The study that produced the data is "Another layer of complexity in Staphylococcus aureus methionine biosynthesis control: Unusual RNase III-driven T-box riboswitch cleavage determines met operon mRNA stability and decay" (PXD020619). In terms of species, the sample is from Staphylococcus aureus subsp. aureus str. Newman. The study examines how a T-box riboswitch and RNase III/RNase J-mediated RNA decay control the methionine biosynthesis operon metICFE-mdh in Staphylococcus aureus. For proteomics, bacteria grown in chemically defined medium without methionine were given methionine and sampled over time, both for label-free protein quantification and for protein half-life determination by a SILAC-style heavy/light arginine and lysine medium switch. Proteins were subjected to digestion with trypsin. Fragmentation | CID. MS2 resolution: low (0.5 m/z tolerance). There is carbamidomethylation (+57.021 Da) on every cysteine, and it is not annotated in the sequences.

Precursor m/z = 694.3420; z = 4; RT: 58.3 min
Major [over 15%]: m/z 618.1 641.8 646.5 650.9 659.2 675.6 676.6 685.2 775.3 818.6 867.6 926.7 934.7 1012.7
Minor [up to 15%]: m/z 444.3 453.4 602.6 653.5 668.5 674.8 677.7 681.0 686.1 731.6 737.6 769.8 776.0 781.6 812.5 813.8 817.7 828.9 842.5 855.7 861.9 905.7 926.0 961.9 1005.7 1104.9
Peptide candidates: {"SSFENSVTAPAGNQGHGLDK[Label:13C(6)15N(2)]SEFDK[Label:13C(6)15N(2)]K[Label:13C(6)15N(2)]": "90%"}
PTMs: a heavy SILAC label on K20, a heavy SILAC label on K25 and a heavy SILAC label on K26
Molecular formula: C99[13C]18H180N28[15N]6O43
Error: +0.7 ppm
Intensity explained: 52%
Cleavages seen: 9 of 25
Residues the ladder does not order: E4-N5, S6-V7, P10-A11, N13-D19, K20-K26
Ions assigned: 453.4 -> y7++; 618.1 -> y17+++; 641.8 -> y18+++; 675.6 -> y19+++; 737.6 -> y21+++; 812.5 -> b17-H2O++ or y23-H2O+++; 813.8 -> y14++; 818.6 -> y23+++; 842.5 -> y15++; 867.6 -> y24+++; 926.7 -> y17++; 961.9 -> y18++; 1012.7 -> y19++